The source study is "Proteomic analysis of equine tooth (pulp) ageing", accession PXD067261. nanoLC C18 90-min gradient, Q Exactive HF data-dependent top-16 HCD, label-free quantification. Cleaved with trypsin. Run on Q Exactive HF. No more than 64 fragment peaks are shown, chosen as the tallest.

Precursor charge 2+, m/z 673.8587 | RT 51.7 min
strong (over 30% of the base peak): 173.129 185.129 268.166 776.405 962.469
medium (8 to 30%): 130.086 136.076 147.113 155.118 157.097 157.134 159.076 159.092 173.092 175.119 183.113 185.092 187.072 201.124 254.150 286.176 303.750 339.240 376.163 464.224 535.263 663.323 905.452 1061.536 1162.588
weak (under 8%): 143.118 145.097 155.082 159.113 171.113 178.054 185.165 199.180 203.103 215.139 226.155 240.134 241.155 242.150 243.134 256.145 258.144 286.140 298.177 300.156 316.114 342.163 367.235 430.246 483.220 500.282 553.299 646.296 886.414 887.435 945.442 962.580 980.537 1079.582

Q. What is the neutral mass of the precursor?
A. 1345.703 Da, the result of (m/z minus 1.00728) times 2.

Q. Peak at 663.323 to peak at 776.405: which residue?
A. The interval measures 113.082 and matches leucine or isoleucine (L/I), residue mass 113.084.

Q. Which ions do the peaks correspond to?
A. 147.11 is y1+ | 464.22 is y3+ | 535.26 is y4+ | 663.32 is y5+ | 776.41 is y6+ | 905.45 is y7+ | 1061.54 is y8+ | 130.09 is y1-NH3+ | 646.30 is y5-NH3+ | 887.44 is y7-H2O+ | 159.09 is imm(W)

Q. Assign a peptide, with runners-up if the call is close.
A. ERREIQAWMK
Match confidence: probable

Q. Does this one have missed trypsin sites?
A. Cleavage was missed after R2 and R3, for a total of 2.